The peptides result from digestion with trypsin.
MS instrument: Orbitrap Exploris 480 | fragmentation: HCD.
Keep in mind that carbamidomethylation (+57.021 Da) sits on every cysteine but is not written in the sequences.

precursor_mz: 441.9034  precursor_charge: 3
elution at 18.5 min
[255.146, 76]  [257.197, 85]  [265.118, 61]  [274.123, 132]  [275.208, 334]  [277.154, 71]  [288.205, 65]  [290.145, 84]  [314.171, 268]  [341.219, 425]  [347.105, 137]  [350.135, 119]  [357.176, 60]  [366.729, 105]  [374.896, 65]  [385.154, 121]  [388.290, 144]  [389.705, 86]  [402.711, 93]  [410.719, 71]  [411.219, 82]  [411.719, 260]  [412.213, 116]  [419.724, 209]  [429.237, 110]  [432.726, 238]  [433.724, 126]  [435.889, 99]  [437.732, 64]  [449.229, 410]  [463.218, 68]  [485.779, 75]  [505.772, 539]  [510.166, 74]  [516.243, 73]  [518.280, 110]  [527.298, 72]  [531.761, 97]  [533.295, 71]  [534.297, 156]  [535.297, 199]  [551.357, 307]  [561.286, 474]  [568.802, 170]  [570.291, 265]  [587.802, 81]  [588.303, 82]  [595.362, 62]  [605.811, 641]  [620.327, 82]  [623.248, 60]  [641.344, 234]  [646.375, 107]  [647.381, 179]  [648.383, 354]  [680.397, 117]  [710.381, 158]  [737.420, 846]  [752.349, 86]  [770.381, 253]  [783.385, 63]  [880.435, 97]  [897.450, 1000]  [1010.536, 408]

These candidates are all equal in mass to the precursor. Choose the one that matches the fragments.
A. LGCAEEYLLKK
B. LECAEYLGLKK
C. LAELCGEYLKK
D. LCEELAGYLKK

The answer is C, LAELCGEYLKK.

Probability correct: 99%
Annotation:
275.21 y(2) +KK
388.29 y(3) +L
551.36 y(4) +Y
680.40 y(5) +E
737.42 y(6) +G
897.45 y(7) +C
449.23 y(7)++
1010.54 y(8) +L
505.77 y(8)++
570.29 y(9)++ +E
605.81 y(10)++ +A
314.17 b(3) +LAE
257.20 y(2)-H2O
561.29 y(9)-H2O++
274.12 int. LC
277.15 int. YL
347.11 int. CGE
350.14 int. GEY
463.22 int. GEYL
510.17 int. CGEY
534.30 int. EYLK